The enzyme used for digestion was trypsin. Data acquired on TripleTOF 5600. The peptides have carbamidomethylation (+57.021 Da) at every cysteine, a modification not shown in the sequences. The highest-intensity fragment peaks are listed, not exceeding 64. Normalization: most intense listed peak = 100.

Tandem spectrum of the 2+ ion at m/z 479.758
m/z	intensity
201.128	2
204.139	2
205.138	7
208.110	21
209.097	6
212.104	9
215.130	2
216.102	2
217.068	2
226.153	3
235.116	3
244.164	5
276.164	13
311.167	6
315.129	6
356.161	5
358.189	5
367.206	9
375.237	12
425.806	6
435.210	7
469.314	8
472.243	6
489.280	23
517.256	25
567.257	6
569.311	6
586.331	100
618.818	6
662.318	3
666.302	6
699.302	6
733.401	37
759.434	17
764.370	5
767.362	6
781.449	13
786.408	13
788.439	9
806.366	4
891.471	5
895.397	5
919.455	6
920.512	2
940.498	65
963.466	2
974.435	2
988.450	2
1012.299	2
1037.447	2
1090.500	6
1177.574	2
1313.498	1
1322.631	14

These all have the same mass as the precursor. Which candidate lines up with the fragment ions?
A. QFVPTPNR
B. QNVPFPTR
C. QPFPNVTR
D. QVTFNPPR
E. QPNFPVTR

C; QPFPNVTR.

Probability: 0.99
Marked peaks:
586.331 y5
733.401 y6
489.280 y4
208.110 b2-H2O
276.164 y2
375.237 y3
212.104 internal PN
367.206 y6++
767.362 b7-NH3
567.257 b5-NH3
569.311 y5-NH3
356.161 b3-NH3